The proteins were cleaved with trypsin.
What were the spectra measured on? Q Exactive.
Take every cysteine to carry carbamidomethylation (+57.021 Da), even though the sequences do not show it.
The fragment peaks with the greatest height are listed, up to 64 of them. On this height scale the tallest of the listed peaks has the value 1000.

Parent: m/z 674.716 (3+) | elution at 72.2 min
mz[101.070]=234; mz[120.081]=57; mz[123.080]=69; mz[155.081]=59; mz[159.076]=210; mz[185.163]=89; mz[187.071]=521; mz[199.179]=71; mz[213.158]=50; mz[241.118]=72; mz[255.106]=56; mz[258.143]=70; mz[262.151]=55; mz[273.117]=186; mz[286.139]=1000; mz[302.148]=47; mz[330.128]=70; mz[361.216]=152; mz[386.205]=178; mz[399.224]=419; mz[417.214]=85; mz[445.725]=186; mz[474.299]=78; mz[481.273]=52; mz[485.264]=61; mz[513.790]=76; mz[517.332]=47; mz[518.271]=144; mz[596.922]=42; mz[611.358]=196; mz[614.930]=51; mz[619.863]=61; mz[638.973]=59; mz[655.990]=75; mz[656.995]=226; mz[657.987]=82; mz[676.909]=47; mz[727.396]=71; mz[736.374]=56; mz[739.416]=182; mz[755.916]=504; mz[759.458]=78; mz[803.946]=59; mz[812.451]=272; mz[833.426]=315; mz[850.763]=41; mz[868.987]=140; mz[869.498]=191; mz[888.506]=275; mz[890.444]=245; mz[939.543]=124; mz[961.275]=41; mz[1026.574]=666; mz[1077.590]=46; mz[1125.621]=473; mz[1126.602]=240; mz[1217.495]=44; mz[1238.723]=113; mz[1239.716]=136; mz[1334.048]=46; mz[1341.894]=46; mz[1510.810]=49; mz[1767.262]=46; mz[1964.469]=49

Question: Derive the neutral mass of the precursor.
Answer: First m/z − 1.00728, then × 3: 2021.126 Da.

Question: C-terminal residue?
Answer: R, that is, arginine.

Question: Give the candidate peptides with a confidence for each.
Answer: DAVLIGSQIVSSLQHIVSR - almost certain, 99%

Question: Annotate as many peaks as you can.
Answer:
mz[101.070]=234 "Q immonium"; mz[120.081]=57 "?"; mz[123.080]=69 "?"; mz[155.081]=59 "?"; mz[159.076]=210 "a2"; mz[185.163]=89 "int(VL-CO)"; mz[187.071]=521 "b2"; mz[199.179]=71 "?"; mz[213.158]=50 "int(VL)"; mz[241.118]=72 "?"; mz[255.106]=56 "int(GSQ-H2O)"; mz[258.143]=70 "a3"; mz[262.151]=55 "y2"; mz[273.117]=186 "int(GSQ)"; mz[286.139]=1000 "b3"; mz[302.148]=47 "?"; mz[330.128]=70 "?"; mz[361.216]=152 "y3"; mz[386.205]=178 "?"; mz[399.224]=419 "b4"; mz[417.214]=85 "?"; mz[445.725]=186 "?"; mz[474.299]=78 "y4"; mz[481.273]=52 "?"; mz[485.264]=61 "?"; mz[513.790]=76 "y9++"; mz[517.332]=47 "?"; mz[518.271]=144 "?"; mz[596.922]=42 "?"; mz[611.358]=196 "y5"; mz[614.930]=51 "?"; mz[619.863]=61 "y11++"; mz[638.973]=59 "?"; mz[655.990]=75 "?"; mz[656.995]=226 "?"; mz[657.987]=82 "?"; mz[676.909]=47 "?"; mz[727.396]=71 "y13++"; mz[736.374]=56 "?"; mz[739.416]=182 "y6"; mz[755.916]=504 "y14++"; mz[759.458]=78 "?"; mz[803.946]=59 "y15-NH3++"; mz[812.451]=272 "y15++"; mz[833.426]=315 "?"; mz[850.763]=41 "?"; mz[868.987]=140 "y16++"; mz[869.498]=191 "?"; mz[888.506]=275 "?"; mz[890.444]=245 "?"; mz[939.543]=124 "y8"; mz[961.275]=41 "?"; mz[1026.574]=666 "y9"; mz[1077.590]=46 "?"; mz[1125.621]=473 "y10"; mz[1126.602]=240 "?"; mz[1217.495]=44 "?"; mz[1238.723]=113 "y11"; mz[1239.716]=136 "y11 isotope"; mz[1334.048]=46 "?"; mz[1341.894]=46 "?"; mz[1510.810]=49 "y14"; mz[1767.262]=46 "?"; mz[1964.469]=49 "?"

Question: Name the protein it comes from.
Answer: Putative amidohydrolase YhaA (yhaA, O07598), residues 212 to 230.